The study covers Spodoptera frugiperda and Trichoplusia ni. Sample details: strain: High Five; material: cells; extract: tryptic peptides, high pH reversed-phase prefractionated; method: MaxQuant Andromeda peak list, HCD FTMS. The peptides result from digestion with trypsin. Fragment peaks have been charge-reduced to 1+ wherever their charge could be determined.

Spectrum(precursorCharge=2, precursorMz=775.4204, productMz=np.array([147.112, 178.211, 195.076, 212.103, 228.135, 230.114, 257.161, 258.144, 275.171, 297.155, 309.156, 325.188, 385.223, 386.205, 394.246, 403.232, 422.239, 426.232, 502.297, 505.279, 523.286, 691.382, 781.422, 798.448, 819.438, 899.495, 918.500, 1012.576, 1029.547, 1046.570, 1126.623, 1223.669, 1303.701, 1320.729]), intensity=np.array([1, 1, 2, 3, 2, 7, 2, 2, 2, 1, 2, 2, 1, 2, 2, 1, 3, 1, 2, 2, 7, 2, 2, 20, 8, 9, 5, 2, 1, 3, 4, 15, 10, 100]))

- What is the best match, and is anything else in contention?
  * TQPPNLTPAQVQQK 99%

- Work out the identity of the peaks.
  y1 147.112
b2-H2O 212.103
int. NL 228.135
b2 230.114
y2-H2O 257.161
y2-NH3 258.144
y2 275.171
int. PAQ 297.155
b3-H2O 309.156
int. PNL 325.188
y3-H2O 385.223
y3-NH3 386.205
y3 403.232
int. PPNL 422.239
int. PNLT 426.232
y4 502.297
int. PPNLT 523.286
y7-NH3 781.422
y7 798.448
y8 899.495
y9 1012.576
y10 1126.623
y11 1223.669
y12-NH3 1303.701
y12 1320.729

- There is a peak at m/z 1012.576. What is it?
  At m/z 1012.576: y9, corresponding to the last 9 residues (LTPAQVQQK), charge 1+.